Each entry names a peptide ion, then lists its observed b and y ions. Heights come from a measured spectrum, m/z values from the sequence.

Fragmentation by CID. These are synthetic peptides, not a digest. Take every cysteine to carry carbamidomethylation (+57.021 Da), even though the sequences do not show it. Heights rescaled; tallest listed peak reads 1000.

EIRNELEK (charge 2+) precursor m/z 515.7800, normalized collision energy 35
    147.113[24] y1
    243.134[13] b2
    257.143[1] b4^2+
    276.155[63] y2
    378.206[8] b6^2+
    389.239[125] y3
    394.717[19] y6^2+
    399.235[27] b3
    442.727[32] b7^2+
    451.259[1000] y7^2+
    518.282[2] y4
    632.325[41] y5
    642.321[223] b5
    755.405[318] b6
    788.426[28] y6
    884.447[466] b7
    901.510[9] y7

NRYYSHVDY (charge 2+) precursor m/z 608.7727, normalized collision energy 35
    182.081[12] y1
    271.151[10] b2
    297.108[37] y2
    310.637[1] y5^2+
    342.659[4] b5^2+
    396.177[27] y3
    411.188[501] b6^2+
    434.215[9] b3
    460.722[440] b7^2+
    518.236[1000] b8^2+
    533.235[34] y4
    551.751[5] y8^2+
    597.278[66] b4
    620.267[20] y5
    684.310[90] b5
    783.331[5] y6
    821.369[206] b6
    920.437[58] b7
    946.394[12] y7
    1035.464[6] b8

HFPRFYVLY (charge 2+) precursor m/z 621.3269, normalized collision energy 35
    182.081[13] y1
    269.648[2] b4^2+
    285.135[451] b2
    295.165[59] y2
    343.182[3] b5^2+
    382.187[1] b3
    394.234[4] y3
    424.714[51] b6^2+
    430.737[1] y6^2+
    474.248[309] b7^2+
    479.263[3] y7^2+
    530.790[869] b8^2+
    538.288[10] b4
    552.797[24] y8^2+
    557.297[3] y4
    685.357[9] b5
    704.365[3] y5
    848.420[42] b6
    860.466[7] y6
    947.489[206] b7
    957.519[1000] y7
    1060.573[77] b8
    1104.588[136] y8

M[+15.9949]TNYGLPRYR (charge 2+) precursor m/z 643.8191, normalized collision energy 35
    249.090[264] b2
    338.182[321] y2
    352.714[25] y5^2+
    363.133[166] b3
    381.224[165] y6^2+
    462.756[462] y7^2+
    475.232[24] b8^2+
    494.283[62] y3
    519.778[480] y8^2+
    526.197[331] b4
    570.301[418] y9^2+
    583.218[147] b5
    591.336[1000] y4
    696.302[196] b6
    704.420[153] y5
    761.442[415] y6
    793.355[25] b7
    924.505[94] y7
    949.456[225] b8
    1038.548[78] y8
    1112.519[454] b9
    1139.596[50] y9

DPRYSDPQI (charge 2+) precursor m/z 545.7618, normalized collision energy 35
    213.087[2] b2
    260.160[11] y2
    310.145[2] b5^2+
    357.213[330] y3
    367.659[5] b6^2+
    369.188[17] b3
    416.185[35] b7^2+
    439.722[5] y7^2+
    472.240[66] y4
    480.215[1000] b8^2+
    488.248[220] y8^2+
    532.251[17] b4
    559.272[5] y5
    619.283[192] b5
    722.336[12] y6
    734.310[417] b6
    831.363[26] b7
    878.437[3] y7
    959.422[118] b8
    975.489[1] y8

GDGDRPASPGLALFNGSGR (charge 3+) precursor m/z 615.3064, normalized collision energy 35
    173.056[1] b2
    175.119[3] y1
    230.077[3] b3
    232.140[43] y2
    251.106[2] b5^2+
    319.156[72] y6^2+
    319.172[72] y3
    335.151[1] b7^2+
    345.104[7] b4
    375.698[57] y7^2+
    376.194[290] y4
    378.667[7] b8^2+
    411.217[82] y8^2+
    427.194[23] b9^2+
    455.704[20] b10^2+
    467.759[28] y9^2+
    490.237[425] y5
    496.270[8] y10^2+
    501.205[26] b5
    512.246[287] b11^2+
    544.796[197] y11^2+
    547.765[789] b12^2+
    588.312[31] y12^2+
    598.258[33] b6
    604.307[939] b13^2+
    637.305[1000] y6
    669.295[127] b7
    672.357[13] y14^2+
    677.841[334] b14^2+
    734.863[435] b15^2+
    750.389[384] y7
    750.408[384] y15^2+
    756.327[84] b8
    763.373[90] b16^2+
    807.921[28] y16^2+
    821.426[193] y8
    836.432[26] y17^2+
    853.380[12] b9
    893.945[2] y18^2+
    910.401[23] b10
    934.510[9] y9
    991.532[7] y10
    1023.485[59] b11
    1088.585[4] y11
    1094.522[96] b12
    1207.607[21] b13
    1499.808[1] y15